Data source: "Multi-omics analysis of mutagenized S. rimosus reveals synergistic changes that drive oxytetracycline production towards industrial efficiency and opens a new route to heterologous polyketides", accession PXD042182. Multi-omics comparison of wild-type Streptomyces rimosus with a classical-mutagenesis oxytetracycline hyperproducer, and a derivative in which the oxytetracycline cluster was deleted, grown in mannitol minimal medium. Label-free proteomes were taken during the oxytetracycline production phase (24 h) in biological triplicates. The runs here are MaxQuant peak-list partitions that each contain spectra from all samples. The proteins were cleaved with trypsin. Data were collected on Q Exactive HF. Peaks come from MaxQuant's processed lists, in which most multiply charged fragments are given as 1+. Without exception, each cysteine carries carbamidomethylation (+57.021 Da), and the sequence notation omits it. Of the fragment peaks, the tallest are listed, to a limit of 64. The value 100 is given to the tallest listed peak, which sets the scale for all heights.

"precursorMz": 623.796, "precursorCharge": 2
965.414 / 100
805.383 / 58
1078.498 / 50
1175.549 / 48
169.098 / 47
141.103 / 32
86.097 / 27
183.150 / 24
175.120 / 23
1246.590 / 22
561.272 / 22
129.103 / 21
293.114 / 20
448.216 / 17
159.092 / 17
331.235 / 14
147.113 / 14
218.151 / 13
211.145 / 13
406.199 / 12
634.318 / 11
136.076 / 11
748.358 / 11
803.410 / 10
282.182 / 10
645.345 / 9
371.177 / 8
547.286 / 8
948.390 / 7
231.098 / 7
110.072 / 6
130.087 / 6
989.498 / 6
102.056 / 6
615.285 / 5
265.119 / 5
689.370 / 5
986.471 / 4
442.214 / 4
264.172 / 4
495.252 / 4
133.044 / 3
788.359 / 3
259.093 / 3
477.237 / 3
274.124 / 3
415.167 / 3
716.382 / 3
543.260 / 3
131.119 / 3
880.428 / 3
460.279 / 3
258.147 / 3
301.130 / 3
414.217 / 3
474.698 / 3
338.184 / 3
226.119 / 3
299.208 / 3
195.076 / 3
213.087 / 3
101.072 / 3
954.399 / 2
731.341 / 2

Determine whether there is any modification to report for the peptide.
No modification to report.

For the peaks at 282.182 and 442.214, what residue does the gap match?
Here the gap is 160.032, a match for cysteine (C) with carbamidomethylation with its residue mass of 160.031.

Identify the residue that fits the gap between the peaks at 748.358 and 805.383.
The gap comes to 57.025. The residue that fits is glycine (G), residue mass 57.021.

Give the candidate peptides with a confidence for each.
{"APLCGNSVGTDR": "99%"}

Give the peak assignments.
immonium L/I = 86.097 | immonium C(cam) = 133.044 | a(2) = 141.103 | b(2) = 169.098 | y(1) = 175.120 | internal PL-CO = 183.150 | internal PL = 211.145 | internal VGT = 258.147 | b(3)-H2O = 264.172 | internal LC = 274.124 | b(3) = 282.182 | internal PLC = 371.177 | a(4) = 414.217 | b(4) = 442.214 | y(4) = 448.216 | y(9)-NH3^2 = 474.698 | y(5) = 547.286 | parent-NH3^2 = 615.285 | y(6) = 634.318 | y(7)-NH3 = 731.341 | y(7) = 748.358 | y(8)-NH3 = 788.359 | y(8) = 805.383 | y(9)-NH3 = 948.390 | y(9) = 965.414 | y(10) = 1078.498 | y(11) = 1175.549 | parent = 1246.590

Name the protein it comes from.
Oligoribonuclease (orn, A0ABY3Z698), residues 99 to 110.

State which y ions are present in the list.
y1, y4, y5, y6, y7, y8, y9, y10 and y11.

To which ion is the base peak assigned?
The peak at m/z 965.414 is assigned to y(9), which represents the last 9 residues (CGNSVGTDR), charge 1+.

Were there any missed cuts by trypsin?
None present.